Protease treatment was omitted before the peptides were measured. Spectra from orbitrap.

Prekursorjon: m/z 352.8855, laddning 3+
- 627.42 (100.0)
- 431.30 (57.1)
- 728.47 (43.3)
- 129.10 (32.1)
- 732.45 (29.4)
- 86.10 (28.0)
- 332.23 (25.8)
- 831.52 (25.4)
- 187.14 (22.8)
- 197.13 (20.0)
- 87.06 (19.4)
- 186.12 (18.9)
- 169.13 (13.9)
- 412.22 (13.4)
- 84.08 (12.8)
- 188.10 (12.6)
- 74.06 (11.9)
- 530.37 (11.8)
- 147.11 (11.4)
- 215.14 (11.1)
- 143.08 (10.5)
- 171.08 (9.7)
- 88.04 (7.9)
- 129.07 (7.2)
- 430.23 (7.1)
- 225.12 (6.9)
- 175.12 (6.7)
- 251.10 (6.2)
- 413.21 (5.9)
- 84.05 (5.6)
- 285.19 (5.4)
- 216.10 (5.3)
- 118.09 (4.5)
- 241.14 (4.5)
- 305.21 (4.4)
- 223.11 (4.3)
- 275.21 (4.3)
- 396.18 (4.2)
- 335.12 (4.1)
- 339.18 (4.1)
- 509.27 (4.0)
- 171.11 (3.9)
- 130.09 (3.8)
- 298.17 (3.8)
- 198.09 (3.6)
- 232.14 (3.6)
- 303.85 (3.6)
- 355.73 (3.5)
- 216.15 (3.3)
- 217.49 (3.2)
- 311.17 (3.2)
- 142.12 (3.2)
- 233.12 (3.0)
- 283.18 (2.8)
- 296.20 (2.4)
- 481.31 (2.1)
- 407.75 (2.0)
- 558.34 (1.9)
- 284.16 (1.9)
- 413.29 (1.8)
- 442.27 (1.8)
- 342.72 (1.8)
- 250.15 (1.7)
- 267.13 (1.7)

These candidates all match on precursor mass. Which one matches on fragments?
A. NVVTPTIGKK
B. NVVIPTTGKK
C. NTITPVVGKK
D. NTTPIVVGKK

Chosen: C (NTITPVVGKK).

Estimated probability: 0.99
Annotated peaks:
y1 +K	147.11
y1++	74.06
y2 +K	275.21
y3 +G	332.23
y4 +V	431.30
y4++	216.15
y5 +V	530.37
y6 +P	627.42
y7 +T	728.47
b2 +NT	216.10
b4 +IT	430.23
y1-H2O	129.10
y1-NH3	130.09
y4-H2O	413.29
y7-H2O++	355.73
b2-H2O	198.09
b3-H2O	311.17
b4-H2O	412.22
b4-NH3	413.21
b5-H2O	509.27
a1	87.06
a2	188.10
int PV-CO	169.13
int GK	186.12
int TI-CO	187.14
int PV	197.13
int TI	215.14
int VGK	285.19
int PVV	296.20
int TPV	298.17
int PVVGK	481.31
K-NH3 immonium	84.08
L/I immonium	86.10